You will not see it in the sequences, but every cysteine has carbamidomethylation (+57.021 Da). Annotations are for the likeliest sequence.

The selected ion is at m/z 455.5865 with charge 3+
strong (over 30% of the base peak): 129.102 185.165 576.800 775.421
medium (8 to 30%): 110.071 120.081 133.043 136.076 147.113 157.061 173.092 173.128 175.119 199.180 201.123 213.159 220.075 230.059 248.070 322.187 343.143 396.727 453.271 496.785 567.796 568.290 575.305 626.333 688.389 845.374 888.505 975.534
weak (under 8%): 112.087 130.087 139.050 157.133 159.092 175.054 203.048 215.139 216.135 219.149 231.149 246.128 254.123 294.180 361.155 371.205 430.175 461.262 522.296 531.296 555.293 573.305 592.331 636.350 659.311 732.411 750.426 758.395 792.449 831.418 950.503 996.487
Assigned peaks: [(175.12, "y1"), (322.19, "y2"), (592.33, "y4"), (792.45, "y6"), (396.73, "y6(2+)"), (453.27, "y7(2+)"), (496.79, "y8(2+)"), (576.80, "y9(2+)"), (626.33, "y10(2+)"), (213.16, "b2"), (573.31, "b5"), (461.26, "y3-NH3"), (575.31, "y4-NH3"), (688.39, "y5-NH3"), (775.42, "y6-NH3"), (888.51, "y7-NH3"), (975.53, "y8-NH3"), (567.80, "y9-H2O(2+)"), (568.29, "y9-NH3(2+)"), (555.29, "b5-H2O"), (185.17, "a2"), (173.13, "internal SL-CO"), (201.12, "internal SL"), (220.08, "internal CS-CO"), (230.06, "internal CS-H2O"), (248.07, "internal CS"), (343.14, "internal CSL-H2O"), (361.16, "internal CSL"), (112.09, "imm R-NH3"), (120.08, "imm F"), (133.04, "imm C(cam)")]
Potential peptides:
1. LVCSLSLNRFR [almost certain]
Modifications: only the fixed ones; Molecular formula: C59H101N19O16S; Calculated mass: 1363.7394 Da; Precursor mass error: -1.3 ppm; Matched intensity: 73%; Cleavages seen: 8 of 10; Stretches of unproven order: S6-L7, N8-R9

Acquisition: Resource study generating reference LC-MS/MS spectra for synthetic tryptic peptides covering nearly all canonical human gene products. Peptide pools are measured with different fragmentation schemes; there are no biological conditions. Recorded for this sample: run type: standard. MS2 fragmentation method: HCD. The peptides are synthetic standards.